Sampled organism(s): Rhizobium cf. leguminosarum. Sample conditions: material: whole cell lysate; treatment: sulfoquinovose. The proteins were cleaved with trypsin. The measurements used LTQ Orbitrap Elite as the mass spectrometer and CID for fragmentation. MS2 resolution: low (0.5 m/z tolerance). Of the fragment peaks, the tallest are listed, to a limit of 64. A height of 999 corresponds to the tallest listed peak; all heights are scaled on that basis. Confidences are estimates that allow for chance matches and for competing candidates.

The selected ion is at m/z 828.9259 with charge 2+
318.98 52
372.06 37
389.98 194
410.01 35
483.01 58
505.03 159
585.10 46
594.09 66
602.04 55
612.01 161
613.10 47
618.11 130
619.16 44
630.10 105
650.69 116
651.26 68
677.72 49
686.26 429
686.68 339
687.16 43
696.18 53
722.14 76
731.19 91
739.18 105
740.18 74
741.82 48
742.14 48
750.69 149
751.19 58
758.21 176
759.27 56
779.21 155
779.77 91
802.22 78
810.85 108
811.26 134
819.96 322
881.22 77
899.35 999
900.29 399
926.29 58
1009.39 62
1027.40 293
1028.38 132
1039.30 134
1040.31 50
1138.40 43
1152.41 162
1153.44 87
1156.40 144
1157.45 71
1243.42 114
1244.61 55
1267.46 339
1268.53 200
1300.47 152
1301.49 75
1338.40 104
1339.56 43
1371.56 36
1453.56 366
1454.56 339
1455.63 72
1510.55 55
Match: VGEAGSEKPALLDADGK
Confidence: high, 99%
Modifications: none
Matched intensity: 83%
Backbone bonds with an ion: 16 of 16
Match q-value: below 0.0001
Neutral mass: 1655.837 Da
Annotation: 318.98: y3; 372.06: y4-H2O; 389.98: y4; 483.01: b6-H2O; 505.03: y5; 602.04: a7; 612.01: b7-H2O; 613.10: b7-H2O 13C; 618.11: y6; 619.16: y6 13C; 630.10: b7; 650.69: y13++; 686.26: y14++; 731.19: y7; 741.82: y15-H2O++; 750.69: y15++; 758.21: b8; 759.27: b8 13C; 779.21: y16++; 802.22: y8; 819.96: precursor-H2O++; 881.22: y9-H2O; 899.35: y9; 900.29: y9 13C; 926.29: b10; 1009.39: y10-H2O; 1027.40: y10; 1028.38: y10 13C; 1039.30: b11; 1040.31: b11 13C; 1138.40: y11-H2O; 1152.41: b12; 1153.44: b12 13C; 1156.40: y11; 1157.45: y11 13C; 1243.42: y12; 1244.61: y12 13C; 1267.46: b13; 1268.53: b13 13C; 1300.47: y13; 1301.49: y13 13C; 1338.40: b14; 1339.56: b14 13C; 1371.56: y14; 1453.56: b15; 1454.56: b15 13C; 1510.55: b16